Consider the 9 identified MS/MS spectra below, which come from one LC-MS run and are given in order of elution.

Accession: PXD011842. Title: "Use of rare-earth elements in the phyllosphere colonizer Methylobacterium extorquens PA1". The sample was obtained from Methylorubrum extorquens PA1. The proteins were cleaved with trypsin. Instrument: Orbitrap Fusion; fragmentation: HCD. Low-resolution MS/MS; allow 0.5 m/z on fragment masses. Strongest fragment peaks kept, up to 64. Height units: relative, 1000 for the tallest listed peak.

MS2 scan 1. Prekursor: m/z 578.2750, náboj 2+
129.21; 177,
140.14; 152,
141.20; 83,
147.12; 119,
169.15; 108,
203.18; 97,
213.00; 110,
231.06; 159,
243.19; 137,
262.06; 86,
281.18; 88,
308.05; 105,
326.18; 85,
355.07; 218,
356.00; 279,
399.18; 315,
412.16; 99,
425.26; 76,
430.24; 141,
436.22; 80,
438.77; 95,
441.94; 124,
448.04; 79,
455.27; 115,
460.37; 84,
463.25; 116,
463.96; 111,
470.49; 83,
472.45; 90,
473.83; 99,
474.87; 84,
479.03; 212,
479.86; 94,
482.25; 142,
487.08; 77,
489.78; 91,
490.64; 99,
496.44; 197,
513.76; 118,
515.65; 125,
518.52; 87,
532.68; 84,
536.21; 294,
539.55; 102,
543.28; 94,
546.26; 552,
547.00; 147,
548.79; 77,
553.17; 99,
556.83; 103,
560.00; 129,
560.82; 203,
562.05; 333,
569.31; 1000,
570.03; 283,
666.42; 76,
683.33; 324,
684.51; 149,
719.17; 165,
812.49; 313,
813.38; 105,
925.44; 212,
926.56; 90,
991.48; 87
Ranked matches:
1. ETLEFHHDK: 99%
Chemical formula: C51H74N14O17
Theoretical neutral mass: 1154.5356 Da
Peak annotations: 147.12 y1+ | 203.18 a2+ | 213.00 b2-H2O+ | 231.06 b2+ | 262.06 y2+ | 326.18 b3-H2O+ | 399.18 y3+ | 448.04 b7++ | 455.27 b4-H2O+ | 463.25 y7++ | 513.76 y8++ | 536.21 y4+ | 569.31 precursor-H2O++ | 666.42 y5-NH3+ | 683.33 y5+ | 684.51 y5+ 13C | 812.49 y6+ | 813.38 y6+ 13C | 925.44 y7+ | 926.56 y7+ 13C | 991.48 b8-H2O+

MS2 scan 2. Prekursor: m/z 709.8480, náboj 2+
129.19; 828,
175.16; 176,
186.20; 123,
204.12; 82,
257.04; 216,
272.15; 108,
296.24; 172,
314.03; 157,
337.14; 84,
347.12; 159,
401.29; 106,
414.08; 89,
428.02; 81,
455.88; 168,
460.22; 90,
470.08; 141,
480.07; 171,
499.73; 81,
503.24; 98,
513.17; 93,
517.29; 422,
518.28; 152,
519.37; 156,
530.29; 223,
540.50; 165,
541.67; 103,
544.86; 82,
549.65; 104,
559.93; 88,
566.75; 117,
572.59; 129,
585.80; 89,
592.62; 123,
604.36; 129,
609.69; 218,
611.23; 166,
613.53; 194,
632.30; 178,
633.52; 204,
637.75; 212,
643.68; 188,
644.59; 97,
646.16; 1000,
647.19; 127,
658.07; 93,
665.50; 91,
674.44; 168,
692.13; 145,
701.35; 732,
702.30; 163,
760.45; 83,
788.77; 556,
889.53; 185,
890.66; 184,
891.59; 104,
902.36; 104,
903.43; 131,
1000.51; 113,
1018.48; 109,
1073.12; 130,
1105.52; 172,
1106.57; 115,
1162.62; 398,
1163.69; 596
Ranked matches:
1. AGKGSETGVDGIGDR: 99%
Chemical formula: C56H95N19O24
Theoretical neutral mass: 1417.6797 Da
Peak annotations: 129.19 b2+ | 175.16 y1+ | 272.15 y2-H2O+ | 296.24 b4-H2O+ | 347.12 y3+ | 401.29 b5+ | 460.22 y4+ | 513.17 b6-NH3+ | 517.29 y5+ | 518.28 y5+ 13C | 530.29 b6+ | 632.30 y6+ | 646.16 y13++ | 674.44 y14++ | 889.53 y9+ | 902.36 b10+ | 1000.51 y10-H2O+ | 1018.48 y10+ | 1105.52 y11+ | 1106.57 y11+ 13C | 1162.62 y12+

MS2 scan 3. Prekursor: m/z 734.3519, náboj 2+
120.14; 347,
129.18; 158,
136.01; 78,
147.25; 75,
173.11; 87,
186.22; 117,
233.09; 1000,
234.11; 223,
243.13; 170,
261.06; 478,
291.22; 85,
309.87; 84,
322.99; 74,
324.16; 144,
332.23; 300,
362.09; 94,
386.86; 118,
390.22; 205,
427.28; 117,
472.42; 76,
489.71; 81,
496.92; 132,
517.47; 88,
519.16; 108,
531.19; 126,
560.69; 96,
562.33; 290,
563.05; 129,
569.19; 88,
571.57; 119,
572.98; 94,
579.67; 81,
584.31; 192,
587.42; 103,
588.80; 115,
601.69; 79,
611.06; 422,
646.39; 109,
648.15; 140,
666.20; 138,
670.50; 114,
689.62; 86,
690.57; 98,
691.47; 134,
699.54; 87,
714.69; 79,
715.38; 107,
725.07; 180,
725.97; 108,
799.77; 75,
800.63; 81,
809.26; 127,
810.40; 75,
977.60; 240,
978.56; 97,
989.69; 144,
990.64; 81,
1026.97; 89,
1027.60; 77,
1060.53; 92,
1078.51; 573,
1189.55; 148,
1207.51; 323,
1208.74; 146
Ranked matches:
1. FLETDESQSVGQK: 99%
Chemical formula: C62H98N16O25
Theoretical neutral mass: 1466.6889 Da
Peak annotations: 147.25 y1+ | 233.09 a2+ | 243.13 b2-H2O+ | 261.06 b2+ | 332.23 y3+ | 390.22 b3+ | 646.39 y6+ | 715.38 y7-H2O+ | 977.60 y9+ | 978.56 y9+ 13C | 1060.53 y10-H2O+ | 1078.51 y10+ | 1189.55 y11-H2O+ | 1207.51 y11+

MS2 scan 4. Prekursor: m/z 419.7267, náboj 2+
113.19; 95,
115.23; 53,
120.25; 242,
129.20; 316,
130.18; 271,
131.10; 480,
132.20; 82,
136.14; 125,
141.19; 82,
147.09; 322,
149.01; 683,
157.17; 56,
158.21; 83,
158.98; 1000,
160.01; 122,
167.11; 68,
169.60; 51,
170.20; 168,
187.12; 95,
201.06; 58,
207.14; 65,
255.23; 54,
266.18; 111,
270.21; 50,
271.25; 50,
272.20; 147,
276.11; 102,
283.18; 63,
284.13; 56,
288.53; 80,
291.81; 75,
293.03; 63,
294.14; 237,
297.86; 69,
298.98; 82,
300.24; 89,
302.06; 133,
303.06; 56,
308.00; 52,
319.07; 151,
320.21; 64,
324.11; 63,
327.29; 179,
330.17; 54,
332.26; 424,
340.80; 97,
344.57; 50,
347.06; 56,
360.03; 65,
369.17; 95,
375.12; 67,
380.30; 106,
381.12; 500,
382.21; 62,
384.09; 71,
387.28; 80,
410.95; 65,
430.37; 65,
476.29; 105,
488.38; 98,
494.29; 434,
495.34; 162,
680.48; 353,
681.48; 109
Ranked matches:
1. GTWLSFK: 99%
Chemical formula: C41H59N9O10
Theoretical neutral mass: 837.4385 Da
Peak annotations: 131.10 a2+ | 147.09 y1+ | 276.11 y2-H2O+ | 294.14 y2+ | 340.80 y5++ | 381.12 y3+ | 382.21 y3+ 13C | 476.29 y4-H2O+ | 494.29 y4+ | 495.34 y4+ 13C | 680.48 y5+ | 681.48 y5+ 13C

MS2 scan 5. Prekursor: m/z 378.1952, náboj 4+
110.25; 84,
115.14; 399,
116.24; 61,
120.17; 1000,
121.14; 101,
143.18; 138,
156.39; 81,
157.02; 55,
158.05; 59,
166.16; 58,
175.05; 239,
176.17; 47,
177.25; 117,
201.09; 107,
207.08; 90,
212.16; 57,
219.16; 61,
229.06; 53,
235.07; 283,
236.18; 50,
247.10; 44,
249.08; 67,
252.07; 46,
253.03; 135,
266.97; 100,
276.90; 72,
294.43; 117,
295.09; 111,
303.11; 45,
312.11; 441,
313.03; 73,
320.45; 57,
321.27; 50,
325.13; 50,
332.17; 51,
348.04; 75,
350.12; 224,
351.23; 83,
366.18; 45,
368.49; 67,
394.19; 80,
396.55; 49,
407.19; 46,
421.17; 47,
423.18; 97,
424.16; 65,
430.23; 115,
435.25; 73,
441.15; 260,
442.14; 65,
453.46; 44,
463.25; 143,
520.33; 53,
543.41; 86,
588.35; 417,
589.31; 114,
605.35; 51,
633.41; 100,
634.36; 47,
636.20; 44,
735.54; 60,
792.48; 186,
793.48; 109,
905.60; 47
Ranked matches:
1. AAPHDILGFFEHR: 99%
Chemical formula: C70H100N20O18
Theoretical neutral mass: 1508.7524 Da
Peak annotations: 110.25 imm(H) | 115.14 a2+ | 120.17 imm(F) | 143.18 b2+ | 158.05 y1-NH3+ | 175.05 y1+ | 212.16 a3+ | 295.09 y2-NH3+ or y4++ | 303.11 b6++ | 312.11 y2+ | 423.18 y3-H2O+ | 441.15 y3+ | 442.14 y3+ 13C | 588.35 y4+ | 589.31 y4+ 13C | 605.35 b6+ | 735.54 y5+ | 792.48 y6+ | 793.48 y6+ 13C | 905.60 y7+

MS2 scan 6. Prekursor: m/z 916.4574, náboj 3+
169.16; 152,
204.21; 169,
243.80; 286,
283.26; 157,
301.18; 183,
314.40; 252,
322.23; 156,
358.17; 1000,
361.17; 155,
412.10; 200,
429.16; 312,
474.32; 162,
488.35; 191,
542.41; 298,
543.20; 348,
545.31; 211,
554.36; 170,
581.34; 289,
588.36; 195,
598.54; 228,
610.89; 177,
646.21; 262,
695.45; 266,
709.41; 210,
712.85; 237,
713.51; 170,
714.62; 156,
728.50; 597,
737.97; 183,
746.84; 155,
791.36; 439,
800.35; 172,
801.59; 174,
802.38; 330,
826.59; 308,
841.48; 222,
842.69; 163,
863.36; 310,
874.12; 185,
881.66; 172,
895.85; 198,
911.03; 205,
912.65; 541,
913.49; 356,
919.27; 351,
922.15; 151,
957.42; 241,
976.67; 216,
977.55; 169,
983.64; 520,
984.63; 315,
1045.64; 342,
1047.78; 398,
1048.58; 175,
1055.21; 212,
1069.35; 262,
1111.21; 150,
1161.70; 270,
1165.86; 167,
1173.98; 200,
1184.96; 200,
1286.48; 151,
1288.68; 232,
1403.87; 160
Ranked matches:
1. LAPEHPYPAALEDC(+57.02)EAAALWLAGPGK: 90%
Chemical formula: C125H187N31O37S
Theoretical neutral mass: 2746.3425 Da
Peak annotations: 204.21 y2+ | 283.26 y3-H2O+ | 301.18 y3+ | 358.17 y4+ | 429.16 y5+ | 542.41 y6+ | 728.50 y7+ | 841.48 y8+ | 874.12 b16-H2O++ | 912.65 y9+ | 913.49 y9+ 13C | 922.15 y18++ | 976.67 b9+ | 977.55 b9+ 13C | 983.64 y10+ | 984.63 y10+ 13C | 1047.78 b10+ | 1048.58 b10+ 13C

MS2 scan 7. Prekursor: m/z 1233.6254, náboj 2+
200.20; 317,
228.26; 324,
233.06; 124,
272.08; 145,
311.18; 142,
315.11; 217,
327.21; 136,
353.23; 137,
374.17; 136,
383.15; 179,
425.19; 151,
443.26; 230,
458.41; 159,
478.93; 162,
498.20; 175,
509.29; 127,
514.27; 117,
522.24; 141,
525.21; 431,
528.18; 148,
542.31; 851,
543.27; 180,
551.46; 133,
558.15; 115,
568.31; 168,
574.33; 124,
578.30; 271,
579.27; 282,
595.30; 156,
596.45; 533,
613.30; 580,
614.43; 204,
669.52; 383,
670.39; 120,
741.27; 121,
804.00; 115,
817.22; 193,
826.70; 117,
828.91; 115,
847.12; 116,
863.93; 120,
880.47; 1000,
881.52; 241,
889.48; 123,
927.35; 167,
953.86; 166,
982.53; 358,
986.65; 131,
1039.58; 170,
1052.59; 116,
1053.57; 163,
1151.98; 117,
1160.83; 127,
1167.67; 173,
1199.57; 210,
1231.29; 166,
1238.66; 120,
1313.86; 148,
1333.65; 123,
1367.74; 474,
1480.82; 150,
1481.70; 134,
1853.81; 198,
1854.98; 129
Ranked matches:
1. NLTNVAPYLIEADATPNPGGWPR: 99%
Chemical formula: C111H168N30O34
Theoretical neutral mass: 2465.2339 Da
Peak annotations: 200.20 a2+ | 228.26 b2+ | 272.08 y2+ | 311.18 b3-H2O+ | 425.19 b4-H2O+ | 443.26 b4+ | 458.41 y3+ | 498.20 y4-NH3+ | 514.27 a5+ | 525.21 b5-NH3+ | 542.31 b5+ | 543.27 b5+ 13C | 595.30 b6-H2O+ | 596.45 b6-NH3+ | 613.30 b6+ | 614.43 b6+ 13C | 669.52 y6+ | 670.39 y6+ 13C | 741.27 y14++ | 880.47 y8+ | 881.52 y8+ 13C | 986.65 b9+ | 1052.59 y10+ | 1167.67 y11+ | 1238.66 y12+ | 1367.74 y13+ | 1480.82 y14+ | 1481.70 y14+ 13C | 1853.81 y17+ | 1854.98 y17+ 13C

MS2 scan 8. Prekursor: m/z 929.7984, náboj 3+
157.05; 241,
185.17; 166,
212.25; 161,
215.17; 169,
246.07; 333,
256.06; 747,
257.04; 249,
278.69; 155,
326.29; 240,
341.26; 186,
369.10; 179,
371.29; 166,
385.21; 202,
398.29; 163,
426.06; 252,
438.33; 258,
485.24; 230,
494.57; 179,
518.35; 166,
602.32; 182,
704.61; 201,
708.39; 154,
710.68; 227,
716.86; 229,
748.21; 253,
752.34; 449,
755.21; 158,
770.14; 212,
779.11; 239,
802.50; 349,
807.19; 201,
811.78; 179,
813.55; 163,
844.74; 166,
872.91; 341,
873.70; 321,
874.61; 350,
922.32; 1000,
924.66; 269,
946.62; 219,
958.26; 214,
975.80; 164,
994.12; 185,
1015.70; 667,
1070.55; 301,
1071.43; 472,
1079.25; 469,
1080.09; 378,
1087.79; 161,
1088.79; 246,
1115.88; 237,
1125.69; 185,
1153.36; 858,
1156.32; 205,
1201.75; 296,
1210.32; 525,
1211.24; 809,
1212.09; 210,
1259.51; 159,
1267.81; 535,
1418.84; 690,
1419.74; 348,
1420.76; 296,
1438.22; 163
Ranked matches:
1. VGVIDFQDAVMGHPAYDVASLLQDAR: 99%
Chemical formula: C123H191N33O39S
Theoretical neutral mass: 2786.3698 Da
Peak annotations: 157.05 b2+ or y1-H2O+ | 246.07 y2+ | 256.06 b3+ | 341.26 a4+ | 602.32 y5+ | 802.50 y7+ | 807.19 y15++ | 872.91 y16++ | 874.61 b8+ | 922.32 y17++ | 958.26 b18++ | 1079.25 y20++ | 1087.79 y10+ | 1210.32 y22++ | 1418.84 y13+ | 1419.74 y13+ 13C

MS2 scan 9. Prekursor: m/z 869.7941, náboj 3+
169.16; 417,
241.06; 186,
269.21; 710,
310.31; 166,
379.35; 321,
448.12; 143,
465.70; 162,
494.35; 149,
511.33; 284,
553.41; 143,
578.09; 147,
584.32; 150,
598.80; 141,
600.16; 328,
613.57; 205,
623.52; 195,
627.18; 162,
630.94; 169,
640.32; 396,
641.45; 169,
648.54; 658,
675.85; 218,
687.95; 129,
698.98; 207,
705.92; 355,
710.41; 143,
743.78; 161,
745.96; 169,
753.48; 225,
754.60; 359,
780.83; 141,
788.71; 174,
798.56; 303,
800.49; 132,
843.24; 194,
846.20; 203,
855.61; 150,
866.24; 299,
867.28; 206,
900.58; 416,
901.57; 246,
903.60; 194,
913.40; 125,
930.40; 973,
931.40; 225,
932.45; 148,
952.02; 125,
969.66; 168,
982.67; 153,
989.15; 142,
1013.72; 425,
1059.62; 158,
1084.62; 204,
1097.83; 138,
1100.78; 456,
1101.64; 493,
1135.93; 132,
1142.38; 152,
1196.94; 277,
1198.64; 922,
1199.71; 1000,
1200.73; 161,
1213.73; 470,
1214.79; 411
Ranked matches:
1. LPAGPFTDMPGNPVLSLFLENHLK: 90%
Chemical formula: C121H187N29O33S
Theoretical neutral mass: 2606.3567 Da
Peak annotations: 379.35 y3-H2O+ | 494.35 y4-NH3+ | 511.33 y4+ | 600.16 b12++ | 640.32 y5+ | 641.45 y5+ 13C | 648.54 b13++ | 675.85 y18+++ | 753.48 y6+ | 754.60 b15++ | 900.58 y7+ | 901.57 y7+ 13C | 930.40 b9+ | 931.40 b9+ 13C | 1013.72 y8+ | 1084.62 b11+ | 1100.78 y9+ | 1198.64 b12+ | 1213.73 y10+ | 1214.79 y10+ 13C